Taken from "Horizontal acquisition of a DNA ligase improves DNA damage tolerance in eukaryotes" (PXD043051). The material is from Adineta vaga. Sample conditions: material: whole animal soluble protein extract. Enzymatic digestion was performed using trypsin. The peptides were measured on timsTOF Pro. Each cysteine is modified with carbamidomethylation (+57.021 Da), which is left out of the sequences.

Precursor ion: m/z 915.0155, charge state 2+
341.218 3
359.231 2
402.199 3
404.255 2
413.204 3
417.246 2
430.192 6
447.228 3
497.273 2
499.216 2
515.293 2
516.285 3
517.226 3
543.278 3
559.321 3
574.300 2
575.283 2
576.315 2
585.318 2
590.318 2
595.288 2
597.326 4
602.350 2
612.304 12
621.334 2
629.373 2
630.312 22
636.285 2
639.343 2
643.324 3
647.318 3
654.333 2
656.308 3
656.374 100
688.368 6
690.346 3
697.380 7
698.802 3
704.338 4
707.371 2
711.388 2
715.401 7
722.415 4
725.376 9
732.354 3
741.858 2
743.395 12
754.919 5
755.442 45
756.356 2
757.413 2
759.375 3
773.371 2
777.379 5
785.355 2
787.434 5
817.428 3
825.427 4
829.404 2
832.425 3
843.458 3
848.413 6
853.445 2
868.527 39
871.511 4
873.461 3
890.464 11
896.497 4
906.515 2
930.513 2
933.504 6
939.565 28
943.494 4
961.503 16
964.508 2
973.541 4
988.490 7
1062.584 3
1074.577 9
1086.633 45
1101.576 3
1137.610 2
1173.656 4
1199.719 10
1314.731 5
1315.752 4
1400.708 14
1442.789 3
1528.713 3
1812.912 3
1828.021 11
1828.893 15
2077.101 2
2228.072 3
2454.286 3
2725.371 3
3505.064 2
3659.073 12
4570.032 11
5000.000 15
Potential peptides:
  ISSVQDIFALVPAAEIR	very high, 99%
Modified residues: none
Matched intensity: 57%
Bond coverage: 8 of 16
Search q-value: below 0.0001
Precursor neutral mass: 1828.016 Da
Order not fixed by the main ion series: I1-D6, E15-R17
Peak labels:
402.20	internal SSVQ
417.25	y3
430.19	internal SVQD
447.23	internal DIFA
497.27	b5-H2O
559.32	y5
612.30	b6-H2O
630.31	b6
639.34	y6-NH3
656.37	y6
715.40	a7
743.40	b7
755.44	y7
868.53	y8
890.46	b8
933.50	a9
939.57	y9
943.49	b9-H2O
961.50	b9
1074.58	b10
1086.63	y10
1173.66	b11
1199.72	y11